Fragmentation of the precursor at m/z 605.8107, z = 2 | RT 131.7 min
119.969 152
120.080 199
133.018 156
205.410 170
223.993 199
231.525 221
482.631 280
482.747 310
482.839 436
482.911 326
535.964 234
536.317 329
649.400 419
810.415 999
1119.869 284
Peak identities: immonium F 120.080 | y4 536.317 | y5 649.400 | y6 810.415
Likeliest peptide: ESALC[Carboxymethyl]LFTLR
Match confidence: probable, 90%
Modified residues: carboxymethylation on C5
Chemical formula: C53H87N13O17S
Monoisotopic mass: 1209.6064 Da
Precursor mass error: +0.4 ppm
Cleavages seen: 3 of 9
From protein: Plexin-A1 (Plxna1, P70206)
Position in protein: 352-361
Organism: Mus musculus
Observed mass: 1209.607 Da

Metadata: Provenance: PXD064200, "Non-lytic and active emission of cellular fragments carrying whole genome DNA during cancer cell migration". The sample was obtained from Mus musculus. Digestion was done with trypsin. Source instrument: Orbitrap Fusion.